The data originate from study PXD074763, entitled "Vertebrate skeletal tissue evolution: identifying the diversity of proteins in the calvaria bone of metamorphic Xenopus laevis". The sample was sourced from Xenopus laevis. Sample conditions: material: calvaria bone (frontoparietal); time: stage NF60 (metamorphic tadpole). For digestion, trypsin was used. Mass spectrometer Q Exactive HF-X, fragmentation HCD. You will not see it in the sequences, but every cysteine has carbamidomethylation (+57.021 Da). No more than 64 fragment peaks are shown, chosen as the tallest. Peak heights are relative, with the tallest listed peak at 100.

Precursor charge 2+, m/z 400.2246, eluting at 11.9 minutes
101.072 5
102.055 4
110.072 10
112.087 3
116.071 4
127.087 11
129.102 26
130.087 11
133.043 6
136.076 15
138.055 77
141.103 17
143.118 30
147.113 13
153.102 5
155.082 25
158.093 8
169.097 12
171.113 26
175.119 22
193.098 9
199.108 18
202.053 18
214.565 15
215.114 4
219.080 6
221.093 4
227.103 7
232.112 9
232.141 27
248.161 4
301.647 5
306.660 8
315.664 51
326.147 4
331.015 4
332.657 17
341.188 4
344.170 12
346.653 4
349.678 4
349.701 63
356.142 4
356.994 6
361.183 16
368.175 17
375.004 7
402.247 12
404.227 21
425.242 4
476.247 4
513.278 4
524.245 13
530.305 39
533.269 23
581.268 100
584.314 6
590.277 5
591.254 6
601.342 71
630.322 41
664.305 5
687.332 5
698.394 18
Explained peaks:
m/z 601.342: y5+
m/z 349.701: y6++
m/z 530.305: y4+
m/z 171.113: a2+
m/z 175.119: y1+
m/z 698.394: y6+
m/z 199.108: b2+
m/z 402.247: y3+
m/z 158.093: y1-NH3+
m/z 584.314: y5-NH3+
m/z 101.072: imm. Q
m/z 513.278: y4-NH3+
m/z 341.188: y6-NH3++
m/z 112.087: imm. R-NH3
First choice: TPAQQVR (prob. 98%)
Modified residues: none
Elemental formula: C33H58N12O11
Calculated monoisotopic mass: 798.4348 Da
Mass error: -0.2 ppm
Explained intensity: 28%
Cleavages seen: 5 of 6
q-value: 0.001
Organism: Xenopus laevis
Residues whose order the peaks leave open: Q5-V6